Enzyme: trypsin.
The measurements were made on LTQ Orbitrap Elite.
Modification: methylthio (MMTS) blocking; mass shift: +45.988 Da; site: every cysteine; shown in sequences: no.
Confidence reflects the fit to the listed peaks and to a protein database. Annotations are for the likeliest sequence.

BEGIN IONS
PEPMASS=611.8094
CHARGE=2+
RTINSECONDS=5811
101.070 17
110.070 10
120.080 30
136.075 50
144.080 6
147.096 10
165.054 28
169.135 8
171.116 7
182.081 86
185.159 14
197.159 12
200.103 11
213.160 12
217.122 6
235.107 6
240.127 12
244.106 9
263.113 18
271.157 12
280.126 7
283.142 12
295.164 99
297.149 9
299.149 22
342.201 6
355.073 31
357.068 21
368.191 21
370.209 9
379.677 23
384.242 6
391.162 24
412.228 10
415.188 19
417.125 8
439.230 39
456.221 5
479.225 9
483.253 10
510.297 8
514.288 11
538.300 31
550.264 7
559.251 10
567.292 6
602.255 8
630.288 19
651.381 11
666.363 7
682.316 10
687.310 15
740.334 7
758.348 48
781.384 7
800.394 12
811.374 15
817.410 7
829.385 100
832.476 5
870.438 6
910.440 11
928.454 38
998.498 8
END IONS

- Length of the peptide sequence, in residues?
  Residue count: 12.

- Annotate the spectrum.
  y1 182.08
y2 295.16
b3 391.16
b5 559.25
b6 630.29
b7 687.31
b8 758.35
b9 829.39
b10 928.45
b8-18 740.33
b9-18 811.37
b10-18 910.44
a2 235.11
AAG internal 200.10
VL internal 213.16
QPAA internal 368.19
PAAGAA internal 439.23
imm(Q) 101.07
imm(F) 120.08
imm(Y) 136.08

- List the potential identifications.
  {"FDQPAAGAAVLY": 0.99}

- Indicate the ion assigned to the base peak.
  m/z 829.385 is due to b9, that is, the first 9 residues (FDQPAAGAA), charge 1+.

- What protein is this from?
  Venom allergen/ancylostoma secreted protein-like 1 isoform 3 (G4XWW5), residues 134 to 145.